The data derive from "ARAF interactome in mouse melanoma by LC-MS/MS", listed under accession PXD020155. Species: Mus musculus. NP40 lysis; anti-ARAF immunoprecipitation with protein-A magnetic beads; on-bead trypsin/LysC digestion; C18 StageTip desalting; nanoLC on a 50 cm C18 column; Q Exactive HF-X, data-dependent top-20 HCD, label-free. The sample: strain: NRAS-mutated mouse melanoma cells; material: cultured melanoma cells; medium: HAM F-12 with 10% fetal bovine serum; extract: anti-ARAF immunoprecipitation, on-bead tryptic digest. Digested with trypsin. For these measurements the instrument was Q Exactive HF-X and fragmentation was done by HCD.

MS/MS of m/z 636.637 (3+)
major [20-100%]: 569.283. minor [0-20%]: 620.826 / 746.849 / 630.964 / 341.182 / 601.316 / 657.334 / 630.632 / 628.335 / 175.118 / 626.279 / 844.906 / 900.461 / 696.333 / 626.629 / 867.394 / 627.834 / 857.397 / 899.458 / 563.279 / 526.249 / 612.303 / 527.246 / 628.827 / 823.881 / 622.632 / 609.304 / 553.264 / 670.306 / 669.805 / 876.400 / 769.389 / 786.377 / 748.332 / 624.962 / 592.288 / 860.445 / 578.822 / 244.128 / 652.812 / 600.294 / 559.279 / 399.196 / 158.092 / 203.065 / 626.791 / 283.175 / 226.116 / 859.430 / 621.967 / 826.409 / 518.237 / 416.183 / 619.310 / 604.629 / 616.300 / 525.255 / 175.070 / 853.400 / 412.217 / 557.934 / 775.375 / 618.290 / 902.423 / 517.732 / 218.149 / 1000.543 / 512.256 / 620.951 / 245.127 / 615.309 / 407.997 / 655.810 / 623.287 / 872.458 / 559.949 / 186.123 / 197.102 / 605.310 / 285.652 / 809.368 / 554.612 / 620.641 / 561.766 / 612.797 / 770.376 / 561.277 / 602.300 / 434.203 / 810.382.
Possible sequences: {"SDGRTSSGFRAESPGPGSR": "high"}
Theoretical neutral mass: 1906.8882 Da; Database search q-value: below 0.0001; Taxon: Mus musculus; Order taken from the database: S1-D2, G3-R4, F9-R10, P14-G15, P16-G17
Ions assigned:
  158.092 y1-NH3
  175.070 a2
  175.118 y1
  203.065 b2
  245.127 y2-NH3
  285.652 y6 2+
  399.196 y4-NH3
  416.183 b4
  517.732 b10-NH3 2+
  518.237 b10-NH3 2+ 13C
  526.249 b10 2+
  553.264 y6-NH3
  561.766 b11 2+
  569.283 y17 3+
  600.294 y12-H2O 2+
  609.304 y12 2+
  626.279 b12 2+
  630.632 p-H2O 3+
  630.964 p-NH3 3+
  652.812 y13 2+
  657.334 y7
  669.805 b13 2+
  670.306 b13 2+ 13C
  696.333 y14 2+
  746.849 b15 2+
  748.332 b8
  786.377 y8
  823.881 b17 2+
  844.906 y17-NH3 2+
  857.397 y9
  867.394 b18 2+
  902.423 y18-NH3 2+